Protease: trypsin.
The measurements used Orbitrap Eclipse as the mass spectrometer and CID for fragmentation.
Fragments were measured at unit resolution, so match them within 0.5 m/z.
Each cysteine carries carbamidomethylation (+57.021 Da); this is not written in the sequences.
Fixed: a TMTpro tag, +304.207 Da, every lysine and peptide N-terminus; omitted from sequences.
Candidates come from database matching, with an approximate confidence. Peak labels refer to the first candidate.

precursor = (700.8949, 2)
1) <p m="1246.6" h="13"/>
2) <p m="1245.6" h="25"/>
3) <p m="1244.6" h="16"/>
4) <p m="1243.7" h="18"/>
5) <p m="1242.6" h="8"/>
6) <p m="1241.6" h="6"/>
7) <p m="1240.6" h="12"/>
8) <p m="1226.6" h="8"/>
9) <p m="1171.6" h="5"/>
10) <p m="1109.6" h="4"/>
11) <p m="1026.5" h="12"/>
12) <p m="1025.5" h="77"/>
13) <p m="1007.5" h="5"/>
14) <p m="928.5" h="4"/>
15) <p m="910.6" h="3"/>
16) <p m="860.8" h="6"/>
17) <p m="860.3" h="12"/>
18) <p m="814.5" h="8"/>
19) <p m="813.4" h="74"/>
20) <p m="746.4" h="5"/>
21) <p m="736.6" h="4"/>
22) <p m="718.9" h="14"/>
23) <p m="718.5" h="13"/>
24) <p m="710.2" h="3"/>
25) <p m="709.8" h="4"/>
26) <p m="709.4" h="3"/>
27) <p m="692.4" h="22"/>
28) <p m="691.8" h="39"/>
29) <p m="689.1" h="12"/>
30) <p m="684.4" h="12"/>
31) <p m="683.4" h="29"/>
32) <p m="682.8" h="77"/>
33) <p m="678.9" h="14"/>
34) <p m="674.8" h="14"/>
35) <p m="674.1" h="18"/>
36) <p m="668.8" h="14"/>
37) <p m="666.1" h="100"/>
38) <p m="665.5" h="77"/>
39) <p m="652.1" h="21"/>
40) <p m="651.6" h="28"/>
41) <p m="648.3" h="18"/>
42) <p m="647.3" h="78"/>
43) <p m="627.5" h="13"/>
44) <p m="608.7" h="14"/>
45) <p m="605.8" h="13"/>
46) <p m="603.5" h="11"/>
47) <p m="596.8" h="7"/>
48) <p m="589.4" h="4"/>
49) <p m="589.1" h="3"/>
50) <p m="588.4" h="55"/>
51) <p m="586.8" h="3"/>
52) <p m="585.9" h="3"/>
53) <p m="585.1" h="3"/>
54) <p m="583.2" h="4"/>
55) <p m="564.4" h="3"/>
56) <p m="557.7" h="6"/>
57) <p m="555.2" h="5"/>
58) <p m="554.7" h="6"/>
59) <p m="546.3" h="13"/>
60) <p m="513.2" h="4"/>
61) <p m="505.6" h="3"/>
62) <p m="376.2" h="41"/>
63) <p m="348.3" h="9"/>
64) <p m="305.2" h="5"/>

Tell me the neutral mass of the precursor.
Multiplying (m/z − 1.00728) by 2 gives a neutral mass of 1399.775 Da.

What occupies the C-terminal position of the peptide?
R, arginine.

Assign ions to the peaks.
813.4 = y8 | 928.5 = y9 +D | 1025.5 = y10 +P | 513.2 = y10++ | 376.2 = b1 +A | 588.4 = b3 +PD | 746.4 = b5 +GT | 1226.6 = b10 | 910.6 = y9-H2O | 1007.5 = y10-H2O | 627.5 = b4-H2O | 1109.6 = b9-H2O | 348.3 = a1 | 691.8 = prec-H2O++ | 814.5 = y8 13C | 1026.5 = y10 13C

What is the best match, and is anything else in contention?
APDGTPVNAVR [0.99]

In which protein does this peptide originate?
5'-3' exonuclease (KY5_1422, A0A291Q3U6), residues 22 to 32; the same sequence is also encoded elsewhere (other genes: 1).